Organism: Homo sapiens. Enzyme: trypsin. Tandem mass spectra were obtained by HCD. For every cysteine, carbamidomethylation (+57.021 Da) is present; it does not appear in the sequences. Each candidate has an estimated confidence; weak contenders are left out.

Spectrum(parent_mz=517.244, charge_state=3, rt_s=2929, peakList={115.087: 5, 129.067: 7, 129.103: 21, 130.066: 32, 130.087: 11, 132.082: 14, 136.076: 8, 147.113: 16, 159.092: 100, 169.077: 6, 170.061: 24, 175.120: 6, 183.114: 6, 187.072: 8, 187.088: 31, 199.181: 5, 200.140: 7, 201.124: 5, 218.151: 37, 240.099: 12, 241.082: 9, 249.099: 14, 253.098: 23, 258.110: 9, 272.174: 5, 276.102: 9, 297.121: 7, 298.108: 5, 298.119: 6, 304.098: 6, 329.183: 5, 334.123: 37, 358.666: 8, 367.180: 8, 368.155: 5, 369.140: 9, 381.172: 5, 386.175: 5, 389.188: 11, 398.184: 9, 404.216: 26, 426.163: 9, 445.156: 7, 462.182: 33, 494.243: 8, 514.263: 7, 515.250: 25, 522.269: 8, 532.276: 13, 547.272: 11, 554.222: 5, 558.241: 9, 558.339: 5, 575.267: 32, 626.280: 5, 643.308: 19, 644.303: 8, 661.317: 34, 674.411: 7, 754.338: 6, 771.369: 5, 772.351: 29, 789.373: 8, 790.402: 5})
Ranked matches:
#1 WM[Oxidation]QLWQEQGEAK (0.99)
Formula: C69H100N18O21S
Theoretical neutral mass: 1548.7031 Da
Backbone bonds with an ion: 9 of 11
Source protein: NT-3 growth factor receptor (NTRK3, Q16288)
Location: 170-181
Organism: Homo sapiens
Neutral mass: 1548.710 Da
Residues whose order the peaks leave open: W1-M2, G9-E10
Marked peaks: 129.103 (y1-H2O); 130.087 (y1-NH3); 147.113 (y1); 159.092 (immonium W); 187.072 (int(GE)); 200.140 (y2-H2O); 201.124 (y2-NH3); 218.151 (y2); 240.099 (int(QE-H2O)); 258.110 (int(QE)); 276.102 (int(M[Oxidation]Q)); 329.183 (y3-H2O); 334.123 (b2); 389.188 (int(M[Oxidation]QL)); 398.184 (b3-CH4SO); 404.216 (y4); 445.156 (b3-NH3); 462.182 (b3); 514.263 (y5-H2O); 515.250 (y5-NH3); 532.276 (y5); 547.272 (a4); 558.241 (b4-NH3); 575.267 (b4); 643.308 (y6-H2O); 661.317 (y6); 771.369 (y7-H2O); 772.351 (y7-NH3); 789.373 (y7)